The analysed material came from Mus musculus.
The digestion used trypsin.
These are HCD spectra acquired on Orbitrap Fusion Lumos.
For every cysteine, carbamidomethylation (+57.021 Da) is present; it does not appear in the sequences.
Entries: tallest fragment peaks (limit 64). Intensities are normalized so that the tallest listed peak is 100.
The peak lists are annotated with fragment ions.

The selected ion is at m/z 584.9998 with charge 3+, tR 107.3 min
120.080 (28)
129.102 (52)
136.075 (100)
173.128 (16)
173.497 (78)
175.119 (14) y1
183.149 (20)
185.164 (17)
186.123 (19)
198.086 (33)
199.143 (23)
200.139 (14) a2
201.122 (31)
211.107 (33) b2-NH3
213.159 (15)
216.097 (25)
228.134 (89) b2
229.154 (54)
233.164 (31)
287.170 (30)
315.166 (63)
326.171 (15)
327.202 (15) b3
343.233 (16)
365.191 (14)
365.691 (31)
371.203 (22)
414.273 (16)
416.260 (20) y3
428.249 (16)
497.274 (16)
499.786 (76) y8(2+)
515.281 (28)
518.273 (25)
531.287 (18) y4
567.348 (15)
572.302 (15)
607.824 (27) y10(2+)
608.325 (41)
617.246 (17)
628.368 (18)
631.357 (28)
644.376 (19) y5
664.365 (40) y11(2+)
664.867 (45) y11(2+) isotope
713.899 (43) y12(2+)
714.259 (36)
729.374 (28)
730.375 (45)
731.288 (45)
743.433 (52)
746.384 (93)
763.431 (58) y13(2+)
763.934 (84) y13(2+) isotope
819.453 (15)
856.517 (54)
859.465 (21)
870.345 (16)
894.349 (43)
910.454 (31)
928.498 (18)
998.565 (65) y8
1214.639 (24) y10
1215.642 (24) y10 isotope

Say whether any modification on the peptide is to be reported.
No, none.

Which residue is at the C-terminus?
Arginine (R)

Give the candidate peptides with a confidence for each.
VQVVITDPEKLDQIR - 99%

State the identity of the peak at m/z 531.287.
m/z 531.287: y4, the last 4 residues (DQIR), charge 1+.

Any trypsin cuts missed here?
1, after K10.

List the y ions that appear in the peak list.
y1, y3, y4, y5, y8, y10, y11, y12 and y13.

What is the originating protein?
T-complex protein 1 subunit alpha (Tcp1, P11983), residues 250 to 264.